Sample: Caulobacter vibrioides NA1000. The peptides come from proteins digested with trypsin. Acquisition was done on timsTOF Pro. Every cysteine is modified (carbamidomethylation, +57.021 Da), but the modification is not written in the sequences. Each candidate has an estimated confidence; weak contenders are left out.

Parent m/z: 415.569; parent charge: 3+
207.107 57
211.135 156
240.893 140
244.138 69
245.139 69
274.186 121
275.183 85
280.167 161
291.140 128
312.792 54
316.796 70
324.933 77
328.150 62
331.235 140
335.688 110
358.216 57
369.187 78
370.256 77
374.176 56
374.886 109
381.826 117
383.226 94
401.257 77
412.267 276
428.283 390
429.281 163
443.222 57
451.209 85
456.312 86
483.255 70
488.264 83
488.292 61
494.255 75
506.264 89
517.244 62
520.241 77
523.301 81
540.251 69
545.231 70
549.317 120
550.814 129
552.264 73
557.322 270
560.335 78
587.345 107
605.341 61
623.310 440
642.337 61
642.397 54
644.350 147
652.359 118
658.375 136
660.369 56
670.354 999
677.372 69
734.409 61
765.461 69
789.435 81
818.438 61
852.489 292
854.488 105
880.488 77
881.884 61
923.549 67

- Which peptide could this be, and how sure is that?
    FSRPVTEPLAK [firm, 99%]

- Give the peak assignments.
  [(670.354, "b6-H2O"), (428.283, "y4"), (557.322, "y5"), (331.235, "y3"), (658.375, "y6"), (549.317, "y10++"), (335.688, "b6-H2O++"), (854.488, "y8"), (488.264, "b4"), (328.150, "internal TEP"), (374.176, "b3-NH3")]

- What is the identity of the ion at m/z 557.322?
  The ion y5 accounts for m/z 557.322: the last 5 residues (EPLAK), charge 1+.

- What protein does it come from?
  Ubiquinone/menaquinone biosynthesis C-methyltransferase UbiE (ubiE, B8GVY5), residues 172 to 182.

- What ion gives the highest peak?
  Peak m/z 670.354 -> b6-H2O: the first 6 residues (FSRPVT), charge 1+ after loss of water.